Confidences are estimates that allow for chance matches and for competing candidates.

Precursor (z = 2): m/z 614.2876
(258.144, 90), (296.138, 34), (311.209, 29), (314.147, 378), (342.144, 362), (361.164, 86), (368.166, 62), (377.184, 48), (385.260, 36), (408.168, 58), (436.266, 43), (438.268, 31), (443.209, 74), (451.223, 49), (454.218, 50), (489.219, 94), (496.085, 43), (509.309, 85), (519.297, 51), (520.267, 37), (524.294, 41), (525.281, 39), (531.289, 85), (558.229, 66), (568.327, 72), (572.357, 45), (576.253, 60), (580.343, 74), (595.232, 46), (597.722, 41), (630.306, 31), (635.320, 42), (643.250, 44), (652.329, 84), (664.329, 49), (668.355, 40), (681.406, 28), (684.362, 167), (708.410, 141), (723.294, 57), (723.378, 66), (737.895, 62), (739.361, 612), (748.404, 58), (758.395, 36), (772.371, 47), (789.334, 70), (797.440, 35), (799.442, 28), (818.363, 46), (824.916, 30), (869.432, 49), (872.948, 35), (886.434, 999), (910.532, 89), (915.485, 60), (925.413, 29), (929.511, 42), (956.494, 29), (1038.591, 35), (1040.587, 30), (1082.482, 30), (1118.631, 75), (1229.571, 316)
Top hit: no peptide assigned
Neutral mass: 1226.561 Da

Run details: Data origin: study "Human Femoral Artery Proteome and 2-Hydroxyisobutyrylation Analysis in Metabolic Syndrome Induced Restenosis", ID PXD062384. The sample derives from Homo sapiens. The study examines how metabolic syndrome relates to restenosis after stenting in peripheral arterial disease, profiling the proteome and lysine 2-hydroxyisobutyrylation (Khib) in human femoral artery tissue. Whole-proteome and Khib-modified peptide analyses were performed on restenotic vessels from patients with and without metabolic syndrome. Protease used: trypsin. The data come from timsTOF Pro. The software merged each recognised isotope cluster into one peak at charge 1.